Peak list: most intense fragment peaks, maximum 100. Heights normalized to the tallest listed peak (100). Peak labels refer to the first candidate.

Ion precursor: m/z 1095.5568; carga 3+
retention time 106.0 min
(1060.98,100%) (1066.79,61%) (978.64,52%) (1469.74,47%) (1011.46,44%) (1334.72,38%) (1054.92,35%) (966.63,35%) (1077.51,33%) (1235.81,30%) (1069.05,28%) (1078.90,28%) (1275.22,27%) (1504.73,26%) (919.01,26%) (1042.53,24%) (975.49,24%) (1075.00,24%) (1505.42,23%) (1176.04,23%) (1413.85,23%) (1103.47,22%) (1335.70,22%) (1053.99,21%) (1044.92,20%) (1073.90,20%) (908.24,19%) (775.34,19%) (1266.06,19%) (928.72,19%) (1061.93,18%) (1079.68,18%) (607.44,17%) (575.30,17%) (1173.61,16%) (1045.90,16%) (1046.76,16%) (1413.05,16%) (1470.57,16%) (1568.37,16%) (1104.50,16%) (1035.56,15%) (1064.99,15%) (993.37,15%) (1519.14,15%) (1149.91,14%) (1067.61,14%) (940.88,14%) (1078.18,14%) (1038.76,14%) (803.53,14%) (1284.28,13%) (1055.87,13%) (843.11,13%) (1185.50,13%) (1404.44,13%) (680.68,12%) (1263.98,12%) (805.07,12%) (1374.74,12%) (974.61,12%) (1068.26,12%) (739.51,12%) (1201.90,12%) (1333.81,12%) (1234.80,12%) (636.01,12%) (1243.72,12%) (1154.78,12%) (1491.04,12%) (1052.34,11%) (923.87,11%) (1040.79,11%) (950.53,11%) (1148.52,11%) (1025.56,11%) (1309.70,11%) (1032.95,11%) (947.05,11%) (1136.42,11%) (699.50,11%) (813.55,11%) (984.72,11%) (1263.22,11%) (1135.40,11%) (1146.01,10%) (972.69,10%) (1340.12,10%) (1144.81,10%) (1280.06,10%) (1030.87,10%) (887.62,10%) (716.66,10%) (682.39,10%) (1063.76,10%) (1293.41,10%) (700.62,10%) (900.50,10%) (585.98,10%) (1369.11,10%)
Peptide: unidentified

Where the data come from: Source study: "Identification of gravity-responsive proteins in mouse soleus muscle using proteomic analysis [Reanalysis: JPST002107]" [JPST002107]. Sample organism: Mus musculus. Peptides were generated by digestion with trypsin. Acquisition details: instrument LTQ Orbitrap Elite, fragmentation CID. Low-resolution MS/MS; allow 0.5 m/z on fragment masses.